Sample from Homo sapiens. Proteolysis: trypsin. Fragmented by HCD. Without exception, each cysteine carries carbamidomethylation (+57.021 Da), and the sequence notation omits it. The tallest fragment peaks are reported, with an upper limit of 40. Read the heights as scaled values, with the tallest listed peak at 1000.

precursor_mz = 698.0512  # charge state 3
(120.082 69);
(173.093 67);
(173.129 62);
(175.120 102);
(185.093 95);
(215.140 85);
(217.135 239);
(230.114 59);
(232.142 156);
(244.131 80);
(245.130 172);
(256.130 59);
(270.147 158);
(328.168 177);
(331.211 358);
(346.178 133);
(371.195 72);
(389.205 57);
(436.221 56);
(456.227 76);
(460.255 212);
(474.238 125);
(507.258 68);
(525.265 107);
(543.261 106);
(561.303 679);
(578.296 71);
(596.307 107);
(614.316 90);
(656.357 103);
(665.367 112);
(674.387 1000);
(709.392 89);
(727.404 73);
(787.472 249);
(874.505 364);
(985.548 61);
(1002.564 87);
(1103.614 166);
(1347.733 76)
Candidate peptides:
1) SSLTTAALPFTQSILTQ(deam)VGR [0.99]
Theoretical neutral mass: 2091.1212 Da
Mass error: +5.1 ppm
Intensity explained: 83%
Bond coverage: 12 of 19
From protein: TBC1 domain family member 25 (TBC1D25, Q3MII6)
Position in protein: 156-175
Protein's organism: Homo sapiens
Labelled peaks:
(120.082 69) = imm. F;
(173.093 67) = TA internal;
(173.129 62) = unknown;
(175.120 102) = y1;
(185.093 95) = unknown;
(215.140 85) = LT internal;
(217.135 239) = PF-CO internal;
(230.114 59) = TQ internal;
(232.142 156) = y2;
(244.131 80) = TAA internal;
(245.130 172) = PF internal;
(256.130 59) = unknown;
(270.147 158) = b3-H2O;
(328.168 177) = PFT-H2O internal;
(331.211 358) = y3;
(346.178 133) = PFT internal;
(371.195 72) = b4-H2O;
(389.205 57) = b4;
(436.221 56) = unknown;
(456.227 76) = unknown;
(460.255 212) = y4;
(474.238 125) = PFTQ internal;
(507.258 68) = unknown;
(525.265 107) = unknown;
(543.261 106) = unknown;
(561.303 679) = y5;
(578.296 71) = unknown;
(596.307 107) = unknown;
(614.316 90) = b7-H2O;
(656.357 103) = unknown;
(665.367 112) = y12-H2O 2+;
(674.387 1000) = y6;
(709.392 89) = unknown;
(727.404 73) = b8-H2O;
(787.472 249) = y7;
(874.505 364) = y8;
(985.548 61) = unknown;
(1002.564 87) = y9;
(1103.614 166) = y10;
(1347.733 76) = y12